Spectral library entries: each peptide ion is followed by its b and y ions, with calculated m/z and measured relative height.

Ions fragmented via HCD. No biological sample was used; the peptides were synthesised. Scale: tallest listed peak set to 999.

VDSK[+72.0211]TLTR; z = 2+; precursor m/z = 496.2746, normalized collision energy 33
175.119, 284 <y1>
215.103, 291 <b2>
276.167, 134 <y2>
302.135, 57 <b3>
302.153, 8 <b5(2+)>
345.711, 56 <y5(2+)>
389.227, 40 <y6(2+)>
389.251, 175 <y3>
446.740, 10 <y7(2+)>
490.298, 752 <y4>
603.298, 10 <b5>
690.414, 221 <y5>
777.446, 999 <y6>
817.430, 15 <b7>
892.473, 998 <y7>

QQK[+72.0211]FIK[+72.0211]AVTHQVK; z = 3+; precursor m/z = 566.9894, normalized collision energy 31
147.113, 999 <y1>
246.181, 140 <y2>
257.124, 209 <b2>
306.677, 203 <y5(2+)>
356.211, 192 <y6(2+)>
374.240, 138 <y3>
391.730, 185 <y7(2+)>
457.241, 156 <b3>
491.788, 441 <y8(2+)>
511.299, 606 <y4>
548.330, 255 <y9(2+)>
604.309, 105 <b4>
612.346, 511 <y5>
621.864, 265 <y10(2+)>
711.415, 497 <y6>
717.393, 343 <b5>
721.922, 171 <y11(2+)>
782.452, 668 <y7>
982.568, 315 <y8>
988.546, 33 <b7>
1095.652, 28 <y9>

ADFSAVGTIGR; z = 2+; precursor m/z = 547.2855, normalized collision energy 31
175.119, 353 <y1>
187.071, 167 <b2>
232.140, 41 <y2>
334.140, 111 <b3>
345.224, 38 <y3>
421.172, 45 <b4>
446.272, 48 <y4>
492.209, 47 <b5>
503.294, 999 <y5>
602.362, 593 <y6>
673.399, 511 <y7>
760.431, 460 <y8>
907.500, 159 <y9>

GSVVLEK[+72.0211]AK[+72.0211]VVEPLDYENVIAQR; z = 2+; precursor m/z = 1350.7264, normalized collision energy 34
175.119, 218 <y1>
244.129, 97 <b3>
303.178, 58 <y2>
343.198, 85 <b4>
374.215, 187 <y3>
456.282, 76 <b5>
487.299, 126 <y4>
586.367, 81 <y5>
700.410, 104 <y6>
785.440, 64 <b7>
829.453, 47 <y7>
856.477, 82 <b8>
992.516, 377 <y8>
1056.594, 91 <b9>
1107.543, 87 <y9>
1155.662, 61 <b10>
1317.680, 999 <y11>
1446.722, 549 <y12>
1545.791, 477 <y13>
1644.859, 295 <y14>
1844.975, 167 <y15>
1916.012, 173 <y16>

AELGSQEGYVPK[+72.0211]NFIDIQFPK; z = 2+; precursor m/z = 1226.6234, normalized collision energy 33
147.113, 443 <y1>
201.087, 324 <b2>
244.166, 647 <y2>
391.234, 235 <y3>
519.293, 227 <y4>
632.377, 460 <y5>
715.326, 153 <b7>
747.404, 481 <y6>
1418.768, 999 <y11>
1517.836, 253 <y12>
1737.921, 224 <y14>

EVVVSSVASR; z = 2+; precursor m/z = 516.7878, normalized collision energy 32
175.119, 438 <y1>
229.118, 417 <b2>
262.151, 28 <y2>
328.187, 174 <b3>
333.188, 74 <y3>
353.198, 97 <y7(2+)>
432.257, 141 <y4>
452.267, 4 <y9(2+)>
519.289, 242 <y5>
606.321, 999 <y6>
705.389, 685 <y7>
804.457, 533 <y8>

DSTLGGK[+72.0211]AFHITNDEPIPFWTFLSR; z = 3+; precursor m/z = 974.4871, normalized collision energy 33
175.119, 79 <y1>
203.066, 14 <b2>
262.151, 38 <y2>
304.114, 62 <b3>
375.235, 28 <y3>
417.198, 19 <b4>
522.303, 45 <y4>
527.279, 87 <y8(2+)>
623.351, 121 <y5>
731.357, 14 <b7>
802.394, 21 <b8>
809.430, 229 <y6>
949.463, 13 <b9>
956.499, 132 <y7>
986.999, 30 <y16(2+)>
1053.552, 999 <y8>
1086.521, 52 <b10>
1166.636, 51 <y9>
1199.605, 40 <b11>
1200.579, 14 <b21(2+)>
1253.132, 43 <y21(2+)>
1263.688, 245 <y10>
1300.653, 27 <b12>
1309.674, 21 <y22(2+)>
1392.731, 56 <y11>
1507.758, 14 <y12>
1529.723, 37 <b14>
1621.801, 32 <y13>
1658.766, 89 <b15>
1722.849, 71 <y14>
1835.933, 30 <y15>
1868.902, 18 <b17>